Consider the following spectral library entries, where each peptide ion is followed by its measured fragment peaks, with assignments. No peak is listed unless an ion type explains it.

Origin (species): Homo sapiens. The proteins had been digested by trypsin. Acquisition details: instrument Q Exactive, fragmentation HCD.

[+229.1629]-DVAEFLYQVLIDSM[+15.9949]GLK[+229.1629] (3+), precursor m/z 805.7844
120.0810	215	Imm-F
136.0758	660	Imm-Y
230.1702	659	whole tag
292.1292	234	YQ internal
317.2021	130	a1
345.1973	106	b1
376.2757	999	y1
444.2659	92	b2
487.3067	193	a3
489.3601	111	y2
515.3039	135	b3
529.3556	326	y3-NH3
546.3812	323	y3
629.4190	67	y4-CH4SO
644.3459	570	b4
716.4514	82	y5-CH4SO
763.4185	97	y5-NH3
791.4137	882	b5
831.4742	182	y6-CH4SO
904.4985	872	b6
944.5621	139	y7-CH4SO
1057.6453	113	y8-CH4SO
1067.5616	211	b7
1195.6210	141	b8
Match probability: 0.90

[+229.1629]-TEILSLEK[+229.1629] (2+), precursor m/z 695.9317
199.1808	37	IL-CO internal
227.1757	38	IL internal
230.1702	999	whole tag
303.2230	108	a1
331.2177	166	b1
376.2758	415	y1
432.2660	146	a2
442.2501	43	b2-H2O
460.2604	630	b2
487.3078	44	y2-H2O
505.3192	188	y2
545.3497	95	a3
573.3419	328	b3
618.4026	159	y3
658.4351	42	a4
686.4291	292	b4
705.4346	302	y4
755.4517	98	b5-H2O
773.4589	312	b5
818.5189	250	y5
868.5333	80	b6-H2O
886.5436	74	b6
931.6013	121	y6
1015.5884	132	b7
1060.6471	70	y7
Match probability: 0.99

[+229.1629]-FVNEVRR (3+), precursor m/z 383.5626
120.0811	460	Imm-F
157.1084	31	y1-H2O
158.0924	105	y1-NH3
175.1190	700	y1
207.1344	34	y3-NH3^2
215.6481	610	y3^2
230.1702	999	whole tag
314.1943	278	y2-NH3
331.2200	39	y2
343.1610	31	VNE internal
349.2433	259	a1
377.2388	731	b1
377.8879	69	parent-NH3^3
386.7244	90	y6^2
413.2616	175	y3-NH3
448.3129	97	a2
476.3068	307	b2
542.3054	108	y4-NH3
590.3489	176	b3
656.3484	189	y5-NH3
691.3998	106	a4
702.3696	31	b4-NH3
719.3915	131	b4
755.4156	142	y6-NH3
Match probability: 0.99

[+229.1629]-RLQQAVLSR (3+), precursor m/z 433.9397
158.0924	362	y1-NH3
175.1188	999	y1
193.6391	144	b1^2
201.1234	85	LS internal
230.1699	938	whole tag
245.1240	399	y2-NH3
262.1504	321	y2
305.6964	88	b3-NH3^2
314.2103	130	b3^2
369.7273	96	b4-NH3^2
375.2346	855	y3
378.2386	453	b4^2
413.7585	851	b5^2
428.2671	142	parent-NH3^3
463.2936	315	b6^2
463.7938	324	b6^2 M+1
474.3044	520	y4
482.3297	525	b2-NH3
499.3554	250	b2
519.8349	118	b7^2
545.3394	558	y5
610.3868	535	b3-NH3
627.4106	106	b3
656.3746	284	y6-NH3
673.4017	266	y6
738.4460	97	b4-NH3
809.4794	92	b5-NH3
826.5067	131	b5
914.5459	96	y8
Match probability: 0.99